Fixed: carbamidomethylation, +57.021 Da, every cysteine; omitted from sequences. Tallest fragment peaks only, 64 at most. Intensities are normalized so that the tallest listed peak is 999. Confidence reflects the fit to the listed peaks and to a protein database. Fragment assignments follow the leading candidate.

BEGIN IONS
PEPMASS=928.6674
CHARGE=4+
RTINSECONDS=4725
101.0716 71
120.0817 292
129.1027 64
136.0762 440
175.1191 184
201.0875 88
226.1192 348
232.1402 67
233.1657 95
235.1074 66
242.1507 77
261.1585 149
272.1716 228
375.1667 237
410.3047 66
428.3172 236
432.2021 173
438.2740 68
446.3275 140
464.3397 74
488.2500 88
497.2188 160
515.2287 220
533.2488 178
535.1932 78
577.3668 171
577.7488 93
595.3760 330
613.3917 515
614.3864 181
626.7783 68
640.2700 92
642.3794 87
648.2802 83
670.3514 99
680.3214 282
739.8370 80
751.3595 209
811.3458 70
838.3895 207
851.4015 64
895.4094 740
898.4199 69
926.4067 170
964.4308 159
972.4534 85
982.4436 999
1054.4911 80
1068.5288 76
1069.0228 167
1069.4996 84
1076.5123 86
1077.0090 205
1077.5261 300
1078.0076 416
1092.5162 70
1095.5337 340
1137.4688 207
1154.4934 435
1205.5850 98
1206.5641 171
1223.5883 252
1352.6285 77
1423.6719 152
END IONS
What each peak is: 175.1191 (y1) | 272.1716 (y2) | 432.2021 (y3) | 533.2488 (y4) | 680.3214 (y5) | 751.3595 (y6) | 838.3895 (y7) | 895.4094 (y8) | 982.4436 (y9) | 1095.5337 (y10) | 1223.5883 (y11) | 1352.6285 (y12) | 1423.6719 (y13) | 515.2287 (b5) | 926.4067 (b9) | 1154.4934 (b11) | 964.4308 (y9-H2O) | 1077.5261 (y10-H2O) | 1205.5850 (y11-H2O) | 1206.5641 (y11-NH3) | 898.4199 (y16-H2O^2) | 497.2188 (b5-H2O) | 1137.4688 (b11-NH3) | 201.0875 (int AE) | 226.1192 (int PQ) | 235.1074 (int YA) | 242.1507 (int QL) | 375.1667 (int PYN) | 488.2500 (int PYNL) | 640.2700 (int PEGQNN) | 101.0716 (imm Q) | 120.0817 (imm F) | 136.0762 (imm Y)
Proposed sequence: CPGSLPEGQNNPQVCPYNLYAEQLSGSAFTCPR - 99%
Elemental formula: C158H239N45O53S3
Monoisotopic mass: 3710.6552 Da
Mass error: -4.0 ppm
Explained intensity: 65%
Protein match: Homogentisate 1,2-dioxygenase (HGD, Q93099)
Location: 21-53
Protein's organism: Homo sapiens
Neutral mass: 3710.640 Da

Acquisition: Sample source (organism): Homo sapiens. The digest was prepared with trypsin. Which fragmentation method? HCD.